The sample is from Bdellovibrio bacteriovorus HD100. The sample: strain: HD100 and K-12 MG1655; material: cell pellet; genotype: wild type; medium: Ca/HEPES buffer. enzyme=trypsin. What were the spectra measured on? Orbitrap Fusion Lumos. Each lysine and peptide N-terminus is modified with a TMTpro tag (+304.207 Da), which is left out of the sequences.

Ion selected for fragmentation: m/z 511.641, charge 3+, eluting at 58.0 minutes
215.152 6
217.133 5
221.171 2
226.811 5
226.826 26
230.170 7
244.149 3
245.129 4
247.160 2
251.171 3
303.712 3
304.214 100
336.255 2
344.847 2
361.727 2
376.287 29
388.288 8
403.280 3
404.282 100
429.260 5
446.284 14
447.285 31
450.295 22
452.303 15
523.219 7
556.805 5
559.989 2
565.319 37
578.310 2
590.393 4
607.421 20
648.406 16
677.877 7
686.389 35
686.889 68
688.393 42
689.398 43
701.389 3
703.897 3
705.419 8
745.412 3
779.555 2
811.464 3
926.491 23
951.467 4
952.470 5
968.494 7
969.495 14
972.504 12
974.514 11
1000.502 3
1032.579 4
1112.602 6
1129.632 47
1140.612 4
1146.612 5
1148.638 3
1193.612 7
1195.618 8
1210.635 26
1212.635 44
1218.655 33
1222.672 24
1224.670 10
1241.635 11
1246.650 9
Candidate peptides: {"VPFYDKR": "firm"}
Backbone bonds with an ion: 5 of 6
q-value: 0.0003
Source protein: Acetylornithine/succinyldiaminopimelate aminotransferase (argD, Q6MRF9)
Residues: 211-217
Organism: Bdellovibrio bacteriovorus
Annotation:
- 404.282: b1+
- 304.214: y2++
- 1129.632: y6+
- 565.319: y6++
- 376.287: a1+
- 926.491: b5+
- 607.421: y2+
- 648.406: b3+
- 705.419: y3-NH3+
- 523.219: internal-PFYD
- 1112.602: y6-NH3+
- 556.805: y6-NH3++
- 1032.579: y5+
- 590.393: y2-NH3+
- 811.464: b4+
- 361.727: y3++